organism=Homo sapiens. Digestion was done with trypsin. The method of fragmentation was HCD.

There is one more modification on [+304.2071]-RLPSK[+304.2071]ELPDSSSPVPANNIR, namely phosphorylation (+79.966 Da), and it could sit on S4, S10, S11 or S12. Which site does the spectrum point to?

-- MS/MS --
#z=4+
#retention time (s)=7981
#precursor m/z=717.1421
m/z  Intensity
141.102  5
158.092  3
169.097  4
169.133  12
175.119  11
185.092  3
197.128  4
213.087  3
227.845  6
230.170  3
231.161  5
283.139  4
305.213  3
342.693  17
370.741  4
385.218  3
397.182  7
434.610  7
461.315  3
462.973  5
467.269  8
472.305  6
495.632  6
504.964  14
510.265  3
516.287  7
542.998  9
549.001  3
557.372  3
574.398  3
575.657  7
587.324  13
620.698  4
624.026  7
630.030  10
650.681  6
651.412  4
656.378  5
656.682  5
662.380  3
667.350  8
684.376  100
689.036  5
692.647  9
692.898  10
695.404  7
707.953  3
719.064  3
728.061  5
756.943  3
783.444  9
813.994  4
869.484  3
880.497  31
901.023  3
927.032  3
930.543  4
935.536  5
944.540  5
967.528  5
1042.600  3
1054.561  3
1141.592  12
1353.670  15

S4, not S10, is consistent with b7(3+) at 504.964, y11 at 1141.592 and y13 at 1353.670. Take b7(3+) at 504.964, y11 at 1141.592 and y13 at 1353.670: this evidence fits S4 and not S11. Take b7(3+) at 504.964, y11 at 1141.592 and y13 at 1353.670: this evidence fits S4 and not S12. The residue carrying it is S4: [+304.2071]-RLPS[+79.9663]K[+304.2071]ELPDSSSPVPANNIR.

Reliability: 0.99
Peak assignments: y1 (175.119), y4 (516.287), y5 (587.324), y6 (684.376), y6(2+) (342.693), y7 (783.444), y8 (880.497), y9 (967.528), y10 (1054.561), y11 (1141.592), y13 (1353.670), b1 (461.315), b1(2+) (231.161), b2 (574.398), b6(3+) (467.269), b7(2+) (756.943), b7(3+) (504.964), b9(3+) (575.657), b14(3+) (728.061), y1-NH3 (158.092), y3-NH3 (385.218), y6-NH3 (667.350), b2-NH3 (557.372), b4-H3PO4(2+) (370.741), b6-H3PO4(2+) (651.412), b7-H3PO4(2+) (707.953), b9-H3PO4(2+) (813.994), b11-H3PO4(2+) (901.023), b12-H3PO4(2+) (944.540), b14-H3PO4(2+) (1042.600), precursor-H3PO4(4+) (692.647), internal-PA-CO (141.102), internal-PA (169.097), internal-PV-CO (169.133), internal-SP (185.092), internal-PV (197.128), internal-PD (213.087), internal-PAN (283.139), internal-PANN (397.182), internal-PANNI (510.265), whole tag (305.213), precursor-H3PO4(4+) isotope (692.898)